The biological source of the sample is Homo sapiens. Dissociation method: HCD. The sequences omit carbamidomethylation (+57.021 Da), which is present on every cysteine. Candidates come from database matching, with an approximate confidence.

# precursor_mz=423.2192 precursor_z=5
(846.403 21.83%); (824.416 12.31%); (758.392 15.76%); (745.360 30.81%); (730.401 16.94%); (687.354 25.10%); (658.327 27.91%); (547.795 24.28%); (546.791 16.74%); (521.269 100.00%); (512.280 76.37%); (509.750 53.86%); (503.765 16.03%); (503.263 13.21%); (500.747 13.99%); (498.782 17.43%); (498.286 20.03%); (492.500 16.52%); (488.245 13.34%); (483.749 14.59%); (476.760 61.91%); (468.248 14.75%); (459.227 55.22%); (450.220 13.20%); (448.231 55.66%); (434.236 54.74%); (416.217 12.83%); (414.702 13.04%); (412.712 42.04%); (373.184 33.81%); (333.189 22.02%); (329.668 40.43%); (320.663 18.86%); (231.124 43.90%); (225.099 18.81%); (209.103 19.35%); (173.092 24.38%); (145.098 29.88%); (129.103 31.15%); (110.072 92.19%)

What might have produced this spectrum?
KHAFRPTNAATATSHSTASR
Match probability: 99%

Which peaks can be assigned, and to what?
110.072 Imm-H; 145.098 int(AT-CO); 173.092 int(AT); 209.103 int(HA); 225.099 int(SH); 320.663 y6-H2O^2; 329.668 y6^2; 333.189 y3; 373.184 y7^2; 414.702 y8-H2O^2; 434.236 y4; 450.220 y9-H2O^2; 459.227 y9^2; 468.248 b8-NH3^2; 476.760 b8^2; 500.747 y10-H2O^2; 503.263 y5-H2O; 503.765 b9-NH3^2; 509.750 y10^2; 512.280 b9^2; 521.269 y5; 547.795 b10^2; 658.327 y6; 745.360 y7; 846.403 y8

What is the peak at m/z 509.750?
That peak, m/z 509.750, is y10^2: the last 10 residues (TATSHSTASR), charge 2+.

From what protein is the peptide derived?
Pleckstrin homology domain-containing family A member 1 (PLEKHA1, Q9HB21), residues 310 to 329.

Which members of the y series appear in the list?
y3, y4, y5, y6, y7, y8, y9 and y10.

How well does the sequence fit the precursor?
Against the calculated m/z of 423.2197, the error is -1.1 ppm.